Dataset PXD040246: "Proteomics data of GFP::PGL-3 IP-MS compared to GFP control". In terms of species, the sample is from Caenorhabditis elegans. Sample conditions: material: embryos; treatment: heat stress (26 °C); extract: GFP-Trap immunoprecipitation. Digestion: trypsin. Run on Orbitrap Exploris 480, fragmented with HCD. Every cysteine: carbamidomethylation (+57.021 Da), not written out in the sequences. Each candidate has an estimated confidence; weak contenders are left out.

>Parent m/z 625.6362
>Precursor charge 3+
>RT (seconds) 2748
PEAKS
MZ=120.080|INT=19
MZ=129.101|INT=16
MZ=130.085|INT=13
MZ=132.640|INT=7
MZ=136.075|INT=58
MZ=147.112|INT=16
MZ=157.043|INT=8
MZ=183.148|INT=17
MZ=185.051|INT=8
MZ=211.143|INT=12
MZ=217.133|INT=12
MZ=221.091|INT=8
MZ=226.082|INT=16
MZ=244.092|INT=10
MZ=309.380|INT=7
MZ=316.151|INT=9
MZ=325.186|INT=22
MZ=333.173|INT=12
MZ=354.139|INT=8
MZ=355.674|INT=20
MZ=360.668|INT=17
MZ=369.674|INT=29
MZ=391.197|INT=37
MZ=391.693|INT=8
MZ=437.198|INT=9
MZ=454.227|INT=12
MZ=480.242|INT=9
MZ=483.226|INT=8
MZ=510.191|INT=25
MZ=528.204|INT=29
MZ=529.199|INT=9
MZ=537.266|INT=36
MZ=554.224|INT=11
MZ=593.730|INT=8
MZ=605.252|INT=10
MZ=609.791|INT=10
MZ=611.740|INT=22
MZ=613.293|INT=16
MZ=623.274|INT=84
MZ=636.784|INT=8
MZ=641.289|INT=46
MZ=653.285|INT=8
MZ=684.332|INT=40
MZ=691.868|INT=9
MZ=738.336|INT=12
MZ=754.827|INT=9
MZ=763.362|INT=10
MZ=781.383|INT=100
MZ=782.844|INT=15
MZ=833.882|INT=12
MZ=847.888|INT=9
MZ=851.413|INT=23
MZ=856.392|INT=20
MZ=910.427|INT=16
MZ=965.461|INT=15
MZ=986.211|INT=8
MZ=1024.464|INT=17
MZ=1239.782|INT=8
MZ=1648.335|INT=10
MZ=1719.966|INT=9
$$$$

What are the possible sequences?
DTHSSIPLNEPFGFGEK
Probability: 0.99

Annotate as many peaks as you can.
120.08 [immonium F]; 129.10 [y1-18]; 130.09 [y1-17]; 147.11 [y1]; 183.15 [internal IP-28]; 211.14 [internal IP]; 221.09 [b4^2]; 226.08 [internal NE-18]; 244.09 [internal NE]; 316.15 [y3-17]; 325.19 [internal PLN]; 333.17 [y3]; 354.14 [b3]; 360.67 [b7-18^2]; 369.67 [b7^2]; 391.20 [y7^2]; 454.23 [internal PLNE]; 480.24 [y4]; 510.19 [b5-18]; 528.20 [b5]; 537.27 [y5]; 613.29 [a6]; 623.27 [b6-18]; 641.29 [b6]; 684.33 [y6]; 738.34 [b7]; 763.36 [b14-17^2]; 781.38 [y7]; 851.41 [b8]; 856.39 [b16-17^2]; 910.43 [y8]; 965.46 [b9]; 1024.46 [y9]

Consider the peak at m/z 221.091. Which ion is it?
The signal at m/z 221.091 is annotated b4^2: the first 4 residues (DTHS), charge 2+.

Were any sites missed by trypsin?
It has none.